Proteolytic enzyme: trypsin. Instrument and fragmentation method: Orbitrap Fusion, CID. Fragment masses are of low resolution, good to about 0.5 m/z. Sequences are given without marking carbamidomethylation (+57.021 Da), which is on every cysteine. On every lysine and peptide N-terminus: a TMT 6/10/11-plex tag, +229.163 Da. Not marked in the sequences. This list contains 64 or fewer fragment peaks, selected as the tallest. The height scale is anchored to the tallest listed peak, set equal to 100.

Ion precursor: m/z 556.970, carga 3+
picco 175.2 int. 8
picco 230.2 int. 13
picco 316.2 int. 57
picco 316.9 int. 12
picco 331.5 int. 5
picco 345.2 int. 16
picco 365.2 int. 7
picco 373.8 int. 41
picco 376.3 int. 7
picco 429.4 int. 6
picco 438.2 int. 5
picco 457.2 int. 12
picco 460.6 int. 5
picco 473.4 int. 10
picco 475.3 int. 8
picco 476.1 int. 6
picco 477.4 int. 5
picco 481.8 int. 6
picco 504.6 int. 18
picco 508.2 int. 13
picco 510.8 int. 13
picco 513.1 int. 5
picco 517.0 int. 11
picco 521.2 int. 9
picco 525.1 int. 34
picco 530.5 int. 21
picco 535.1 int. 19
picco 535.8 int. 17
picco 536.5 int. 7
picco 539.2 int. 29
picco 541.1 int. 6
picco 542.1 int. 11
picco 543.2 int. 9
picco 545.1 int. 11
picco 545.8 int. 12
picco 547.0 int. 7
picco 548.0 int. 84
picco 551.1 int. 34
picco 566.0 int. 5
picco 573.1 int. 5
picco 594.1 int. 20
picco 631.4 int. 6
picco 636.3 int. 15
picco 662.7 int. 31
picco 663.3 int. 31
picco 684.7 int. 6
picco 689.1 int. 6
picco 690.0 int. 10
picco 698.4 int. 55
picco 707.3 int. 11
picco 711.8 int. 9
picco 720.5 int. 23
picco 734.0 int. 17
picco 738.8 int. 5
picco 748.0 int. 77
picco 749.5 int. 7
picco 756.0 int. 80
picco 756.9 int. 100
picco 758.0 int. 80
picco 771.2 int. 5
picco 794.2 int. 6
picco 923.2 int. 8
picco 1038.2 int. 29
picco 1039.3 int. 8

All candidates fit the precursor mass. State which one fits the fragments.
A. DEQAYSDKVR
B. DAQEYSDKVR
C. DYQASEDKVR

C, DYQASEDKVR.

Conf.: very strong, 99%
Peak annotations: b9++ at 748.0; y3++ at 316.2; b8++ at 698.4; y4++ at 373.8; precursor-H2O+++ at 551.1; y9++ at 663.3; b1 at 345.2; b3 at 636.3; b7-H2O++ at 510.8; b2 at 508.2; b4 at 707.3; y1 at 175.2; b6 at 923.2; y6++ at 481.8; y3 at 631.4; y5-H2O++ at 429.4; b5 at 794.2; y5++ at 438.2